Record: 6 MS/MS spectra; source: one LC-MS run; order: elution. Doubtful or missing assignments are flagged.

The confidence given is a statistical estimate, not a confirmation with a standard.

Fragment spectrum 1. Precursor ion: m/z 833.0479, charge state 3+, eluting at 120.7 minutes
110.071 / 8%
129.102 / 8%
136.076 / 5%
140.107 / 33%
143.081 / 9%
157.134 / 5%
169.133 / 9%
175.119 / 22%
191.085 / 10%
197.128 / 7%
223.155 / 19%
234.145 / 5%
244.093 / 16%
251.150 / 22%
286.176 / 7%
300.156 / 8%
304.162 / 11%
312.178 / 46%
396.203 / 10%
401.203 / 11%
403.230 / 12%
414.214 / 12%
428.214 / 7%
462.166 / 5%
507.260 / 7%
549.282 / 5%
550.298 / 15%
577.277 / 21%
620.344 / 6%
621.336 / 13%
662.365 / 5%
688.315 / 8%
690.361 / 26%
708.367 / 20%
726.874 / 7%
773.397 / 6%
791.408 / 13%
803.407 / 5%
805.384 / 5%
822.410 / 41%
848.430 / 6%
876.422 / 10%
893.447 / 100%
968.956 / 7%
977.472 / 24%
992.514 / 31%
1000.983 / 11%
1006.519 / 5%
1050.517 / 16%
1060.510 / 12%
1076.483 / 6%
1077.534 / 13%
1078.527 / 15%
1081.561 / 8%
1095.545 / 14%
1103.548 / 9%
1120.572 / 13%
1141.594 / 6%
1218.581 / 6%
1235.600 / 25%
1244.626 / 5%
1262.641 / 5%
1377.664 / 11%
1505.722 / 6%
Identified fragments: 175.119 y1+ +R; 312.178 y2+ +H; 968.956 y15++; 462.166 b4+; 191.085 a2+; 110.071 imm(H); 136.076 imm(Y)
Assignment: SMQDVVEDFKNKYEDEIN(+0.98)HR [0.80]

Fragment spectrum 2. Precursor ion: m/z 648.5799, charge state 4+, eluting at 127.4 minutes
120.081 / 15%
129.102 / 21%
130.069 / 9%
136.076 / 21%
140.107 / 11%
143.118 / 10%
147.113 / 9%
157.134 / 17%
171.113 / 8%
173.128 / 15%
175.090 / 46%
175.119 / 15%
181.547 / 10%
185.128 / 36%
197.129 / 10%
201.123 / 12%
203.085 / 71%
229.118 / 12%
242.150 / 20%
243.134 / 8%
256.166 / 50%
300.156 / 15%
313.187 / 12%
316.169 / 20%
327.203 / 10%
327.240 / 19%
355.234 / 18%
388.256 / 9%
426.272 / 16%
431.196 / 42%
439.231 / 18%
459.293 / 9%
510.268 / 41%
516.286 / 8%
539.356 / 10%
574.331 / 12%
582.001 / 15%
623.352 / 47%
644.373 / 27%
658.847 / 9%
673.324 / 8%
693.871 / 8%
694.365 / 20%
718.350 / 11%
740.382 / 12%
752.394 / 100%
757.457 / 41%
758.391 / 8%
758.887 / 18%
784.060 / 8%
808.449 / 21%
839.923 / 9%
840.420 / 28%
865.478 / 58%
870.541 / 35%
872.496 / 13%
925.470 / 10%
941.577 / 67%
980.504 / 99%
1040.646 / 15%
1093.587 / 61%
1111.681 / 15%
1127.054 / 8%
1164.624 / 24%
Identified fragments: 175.119 y1+ +R; 658.847 y10++; 694.365 y11++ +A; 758.887 y12++ +E; 840.420 y13++ +Y; 925.470 y15++ +GI; 1127.054 y20++; 784.060 y21+++ +P; 242.150 b3+ +AAV; 673.324 y5-NH3+; 136.076 imm(Y)
Assignment: AAVPSGASTGIYEALELRDNDK(+57.02)TR [0.30]; else AAVPSGASTGIYEALELRDND(+57.02)KTR [0.05]
The site of the modification is ambiguous.

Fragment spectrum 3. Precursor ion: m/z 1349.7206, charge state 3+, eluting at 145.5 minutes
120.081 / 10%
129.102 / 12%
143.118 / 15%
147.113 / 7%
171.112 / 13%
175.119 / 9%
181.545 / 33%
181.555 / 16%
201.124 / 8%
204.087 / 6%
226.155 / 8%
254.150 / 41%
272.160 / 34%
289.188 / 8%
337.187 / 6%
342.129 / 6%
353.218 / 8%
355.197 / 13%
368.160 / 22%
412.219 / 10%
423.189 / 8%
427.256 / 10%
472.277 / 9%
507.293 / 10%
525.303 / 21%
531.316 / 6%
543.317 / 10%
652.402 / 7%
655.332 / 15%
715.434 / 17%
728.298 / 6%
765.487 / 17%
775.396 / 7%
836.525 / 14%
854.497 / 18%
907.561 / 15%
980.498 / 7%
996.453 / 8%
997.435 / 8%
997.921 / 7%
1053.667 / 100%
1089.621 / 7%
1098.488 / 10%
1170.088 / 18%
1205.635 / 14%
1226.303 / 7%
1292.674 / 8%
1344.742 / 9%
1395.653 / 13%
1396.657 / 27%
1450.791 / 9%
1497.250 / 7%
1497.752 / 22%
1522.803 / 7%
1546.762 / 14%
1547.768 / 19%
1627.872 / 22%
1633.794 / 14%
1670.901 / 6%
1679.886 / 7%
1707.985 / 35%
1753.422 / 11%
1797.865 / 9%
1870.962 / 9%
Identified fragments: 147.113 y1+ +K; 289.188 y3+ +AA; 531.316 y5+ +EI; 715.434 y6+ +K(+56.03); 1053.667 y9+ +PKI; 1707.985 y15+; 854.497 y15++; 1670.901 y30++; 171.112 b2+ +GI; 272.160 b3+ +T; 472.277 b5+ +VT; 543.317 b6+ +A; 1170.088 b22++; 1497.250 b28++; 129.102 y1-H2O+; 201.124 y2-NH3+; 254.150 b3-H2O+; 353.218 b4-H2O+; 525.303 b6-H2O+; 775.396 b8-H2O+; 1870.962 b34-NH3++; 143.118 a2+; 226.155 internal KP; 337.187 internal KPE-H2O; 342.129 internal PED; 355.197 internal KPE; 423.189 internal TAYS; 427.256 internal IK(+56.03)E; 652.402 internal PKIK(+56.03)E; 655.332 internal PSLLED; 765.487 internal PKIK(+56.03)EI; 1497.752 b28++ isotope
Assignment: GITVTAYSPLGSPDRPWAKPEDPSLLEDPKIK(+56.03)EIAAK with an M+1 precursor [0.40]

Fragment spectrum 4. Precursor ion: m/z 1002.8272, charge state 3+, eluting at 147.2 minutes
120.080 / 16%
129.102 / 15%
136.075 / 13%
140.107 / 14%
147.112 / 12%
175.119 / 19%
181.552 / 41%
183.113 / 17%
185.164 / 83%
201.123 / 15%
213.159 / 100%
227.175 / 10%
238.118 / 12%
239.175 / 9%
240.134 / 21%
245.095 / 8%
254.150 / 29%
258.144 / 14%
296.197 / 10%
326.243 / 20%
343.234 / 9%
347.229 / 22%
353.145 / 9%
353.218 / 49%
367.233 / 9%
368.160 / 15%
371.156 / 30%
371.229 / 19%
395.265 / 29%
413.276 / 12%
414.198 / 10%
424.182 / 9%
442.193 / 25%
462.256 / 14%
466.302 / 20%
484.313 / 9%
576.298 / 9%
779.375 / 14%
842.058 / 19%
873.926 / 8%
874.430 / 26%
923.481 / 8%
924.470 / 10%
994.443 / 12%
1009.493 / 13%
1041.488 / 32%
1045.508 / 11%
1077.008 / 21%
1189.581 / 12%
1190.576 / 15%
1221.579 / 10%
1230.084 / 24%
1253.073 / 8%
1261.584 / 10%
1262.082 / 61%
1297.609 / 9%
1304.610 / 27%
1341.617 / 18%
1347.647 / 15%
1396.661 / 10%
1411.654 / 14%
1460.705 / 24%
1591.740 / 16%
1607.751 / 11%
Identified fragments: 147.112 y1+ +K; 347.229 y3+ +SL; 576.298 y5+ +DN; 924.470 y7+ +K(+57.02)Y; 1190.576 y9+ +HE; 1304.610 y10+ +N; 1460.705 y12+ +GV; 1591.740 y13+ +M; 1041.488 y17++; 1077.008 y18++ +A; 1262.082 y22++; 1297.609 y23++ +A; 213.159 b2+ +VI; 326.243 b3+ +I; 413.276 b4+ +S; 484.313 b5+ +A; 129.102 y1-H2O+; 1009.493 y17-CH4SO++; 1230.084 y22-CH4SO++; 1253.073 y22-H2O++; 395.265 b4-H2O+; 466.302 b5-H2O+; 185.164 a2+; 183.113 internal IS-H2O; 201.123 internal IS; 227.175 internal II; 245.095 internal PM(+15.99); 371.156 internal PSAD; 442.193 internal PSADA; 120.080 imm(F); 136.075 imm(Y)
Assignment: VIISAPSADAPM(+15.99)FVMGVNHEK(+57.02)YDNSLK [0.40]; else VIISAPSADAPMFVM(+15.99)GVNHEK(+57.02)YDNSLK [0.30]
The site of the modification is ambiguous.

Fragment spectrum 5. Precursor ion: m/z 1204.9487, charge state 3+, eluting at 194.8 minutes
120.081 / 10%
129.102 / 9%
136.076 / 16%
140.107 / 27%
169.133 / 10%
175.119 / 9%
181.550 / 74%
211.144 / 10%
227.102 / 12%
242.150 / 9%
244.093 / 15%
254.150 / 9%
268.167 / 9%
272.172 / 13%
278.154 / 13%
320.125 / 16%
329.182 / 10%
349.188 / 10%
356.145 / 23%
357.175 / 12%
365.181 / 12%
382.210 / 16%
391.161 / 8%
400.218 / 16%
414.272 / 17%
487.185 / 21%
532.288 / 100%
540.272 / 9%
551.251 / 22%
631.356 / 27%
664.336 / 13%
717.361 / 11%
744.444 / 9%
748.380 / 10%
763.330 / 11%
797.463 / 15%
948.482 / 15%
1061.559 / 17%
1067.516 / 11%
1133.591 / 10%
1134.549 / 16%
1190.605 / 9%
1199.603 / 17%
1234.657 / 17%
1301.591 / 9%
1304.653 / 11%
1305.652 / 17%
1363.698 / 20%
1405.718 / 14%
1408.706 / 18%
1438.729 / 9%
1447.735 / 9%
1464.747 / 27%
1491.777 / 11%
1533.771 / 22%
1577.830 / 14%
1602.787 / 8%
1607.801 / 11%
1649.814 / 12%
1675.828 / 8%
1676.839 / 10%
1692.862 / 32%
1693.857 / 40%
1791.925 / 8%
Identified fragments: 278.154 y2+ +MK; 349.188 y3+ +A; 551.251 y5+ +SD; 664.336 y6+ +I; 948.482 y9+ +GNI; 1061.559 y10+ +I; 1190.605 y11+ +E; 717.361 y13++ +DK; 1676.839 y16+ +AN(+0.98)G; 400.218 b3+ +QSK(+56.03); 129.102 y1-H2O+; 382.210 b3-H2O+; 1447.735 b13-H2O+
Assignment: QSK(+56.03)PVTTPEEIAQVATISAN(+0.98)GDKEIGNIISDAMK [0.35]

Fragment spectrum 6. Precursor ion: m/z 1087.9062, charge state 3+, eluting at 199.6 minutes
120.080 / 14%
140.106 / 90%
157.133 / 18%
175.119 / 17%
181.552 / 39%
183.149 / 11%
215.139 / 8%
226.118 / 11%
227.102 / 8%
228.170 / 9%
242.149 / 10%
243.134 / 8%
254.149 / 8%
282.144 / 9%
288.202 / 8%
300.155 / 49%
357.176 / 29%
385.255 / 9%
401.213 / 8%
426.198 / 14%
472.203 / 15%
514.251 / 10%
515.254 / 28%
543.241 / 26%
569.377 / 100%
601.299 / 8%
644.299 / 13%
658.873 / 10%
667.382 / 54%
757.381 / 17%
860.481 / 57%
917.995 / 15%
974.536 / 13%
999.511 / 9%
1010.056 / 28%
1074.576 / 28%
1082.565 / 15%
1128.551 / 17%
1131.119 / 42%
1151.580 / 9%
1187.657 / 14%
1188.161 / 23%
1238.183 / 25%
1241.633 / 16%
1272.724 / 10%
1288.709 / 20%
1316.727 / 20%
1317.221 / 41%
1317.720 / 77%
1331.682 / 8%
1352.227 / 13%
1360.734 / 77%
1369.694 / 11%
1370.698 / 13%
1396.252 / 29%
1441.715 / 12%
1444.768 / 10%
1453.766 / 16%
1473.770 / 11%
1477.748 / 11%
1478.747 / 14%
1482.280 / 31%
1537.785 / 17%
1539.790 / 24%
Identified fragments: 175.119 y1+ +R; 288.202 y2+ +L; 385.255 y3+ +P; 569.377 y4+ +K(+56.03); 667.382 y11++; 860.481 y14++ +C(+57.02)IL; 917.995 y15++ +D; 974.536 y16++ +L; 1010.056 y17++ +A; 1074.576 y18++ +E; 1131.119 y19++ +L; 1187.657 y20++ +L; 1238.183 y21++ +T; 1288.709 y22++ +T; 1317.221 y23++ +G; 1360.734 y24++ +S; 1396.252 y25++ +A; 300.155 b2+ +K(+56.03)D; 357.176 b3+ +G; 1316.727 y11-NH3+; 658.873 y11-NH3++; 1352.227 y24-NH3++; 1444.768 y26-NH3++; 282.144 b2-H2O+; 1478.747 b27-H2O++; 157.133 a1+; 215.139 internal TL; 243.134 internal LE; 1188.161 y20++ isotope; 1317.720 y23++ isotope
Assignment: K(+56.03)DGNASGTTLLEALDC(+57.02)ILPPTRPTDK(+56.03)PLR [0.90]
Monoisotopic mass: 3260.7075 Da; Precursor error: -3.3 ppm; Bond coverage: 19 of 28; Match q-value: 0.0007; Stretches of unproven order: K1-D2, C16-L18, P19-D25

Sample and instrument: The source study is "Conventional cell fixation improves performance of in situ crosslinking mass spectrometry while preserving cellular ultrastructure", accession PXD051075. The study's record names Escherichia coli and Homo sapiens. Recorded for this sample: strain: A549; material: cells; treatment: no fixation; dose: 1 mM labeling reagent; time: 30 min labeling; medium: Ham's F-12K with 10% FBS. The enzyme used for digestion was trypsin. Precursors were fragmented using HCD; instrument: Orbitrap Eclipse.